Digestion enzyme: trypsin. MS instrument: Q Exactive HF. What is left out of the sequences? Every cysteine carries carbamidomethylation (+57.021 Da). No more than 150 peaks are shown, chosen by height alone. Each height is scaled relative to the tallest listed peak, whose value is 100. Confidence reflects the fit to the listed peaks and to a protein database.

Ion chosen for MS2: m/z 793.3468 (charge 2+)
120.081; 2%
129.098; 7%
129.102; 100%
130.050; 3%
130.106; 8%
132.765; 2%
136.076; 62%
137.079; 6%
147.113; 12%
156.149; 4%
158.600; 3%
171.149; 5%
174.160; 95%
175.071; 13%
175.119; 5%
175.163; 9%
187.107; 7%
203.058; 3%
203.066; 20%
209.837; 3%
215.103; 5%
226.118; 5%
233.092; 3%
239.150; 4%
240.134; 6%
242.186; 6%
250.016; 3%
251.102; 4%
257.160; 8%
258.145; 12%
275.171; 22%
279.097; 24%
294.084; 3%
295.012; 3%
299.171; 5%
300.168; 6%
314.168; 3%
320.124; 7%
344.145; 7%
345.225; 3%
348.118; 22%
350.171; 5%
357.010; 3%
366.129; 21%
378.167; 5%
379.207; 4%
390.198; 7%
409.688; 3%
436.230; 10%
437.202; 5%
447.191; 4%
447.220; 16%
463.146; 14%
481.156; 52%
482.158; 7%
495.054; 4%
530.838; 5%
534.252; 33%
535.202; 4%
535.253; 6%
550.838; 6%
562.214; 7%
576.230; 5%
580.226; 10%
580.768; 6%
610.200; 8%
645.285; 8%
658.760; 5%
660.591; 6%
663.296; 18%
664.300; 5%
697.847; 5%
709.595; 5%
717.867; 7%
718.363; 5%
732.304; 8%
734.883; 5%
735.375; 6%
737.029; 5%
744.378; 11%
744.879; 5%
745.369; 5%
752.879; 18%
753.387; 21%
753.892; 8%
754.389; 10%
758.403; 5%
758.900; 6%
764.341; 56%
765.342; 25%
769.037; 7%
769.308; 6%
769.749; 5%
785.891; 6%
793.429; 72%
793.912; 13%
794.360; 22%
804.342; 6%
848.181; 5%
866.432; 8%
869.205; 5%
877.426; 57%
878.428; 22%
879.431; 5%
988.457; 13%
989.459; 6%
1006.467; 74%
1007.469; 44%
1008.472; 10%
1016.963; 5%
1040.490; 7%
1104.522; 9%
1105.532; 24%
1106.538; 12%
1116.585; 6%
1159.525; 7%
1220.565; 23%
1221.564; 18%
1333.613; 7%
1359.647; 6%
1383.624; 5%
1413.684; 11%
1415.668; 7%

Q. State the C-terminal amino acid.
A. K, lysine.

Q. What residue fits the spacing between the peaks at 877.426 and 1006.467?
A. The peaks are 129.041 apart, matching glutamate (E) with residue mass 129.043.

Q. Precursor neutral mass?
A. It comes to 1584.679 Da, via (m/z − 1.00728) × 2.

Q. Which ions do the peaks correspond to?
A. [(129.10, "y1-H2O"), (1006.47, "y9"), (136.08, "Imm-Y"), (877.43, "y8"), (764.34, "y7"), (481.16, "b4"), (1007.47, "y9 13C"), (534.25, "y5"), (765.34, "y7 13C"), (1105.53, "y10"), (279.10, "int YD"), (1220.57, "y11"), (348.12, "b3-H2O"), (275.17, "y2"), (878.43, "y8 13C"), (366.13, "b3"), (203.07, "b2"), (1221.56, "y11 13C"), (663.30, "y6"), (447.22, "y4"), (463.15, "b4-H2O"), (988.46, "y9-H2O"), (175.07, "a2"), (147.11, "y1"), (258.15, "y2-NH3"), (1106.54, "y10 13C"), (1008.47, "y9 13C2"), (580.23, "b5"), (645.29, "y6-H2O"), (257.16, "y2-H2O"), (130.11, "y1-H2O 13C"), (344.15, "int DVE"), (482.16, "b4 13C"), (187.11, "int DV-CO"), (562.21, "b5-H2O"), (390.20, "y3"), (137.08, "Imm-Y 13C"), (804.34, "b7-H2O"), (535.25, "y5 13C"), (989.46, "y9-H2O 13C"), (1383.62, "y12"), (215.10, "int DV"), (378.17, "int YDV"), (879.43, "y8 13C2"), (664.30, "y6 13C"), (251.10, "int SY"), (233.09, "int SY-H2O")]

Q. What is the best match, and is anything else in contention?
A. DSYDVELTESGDQK
Est. probability: 99%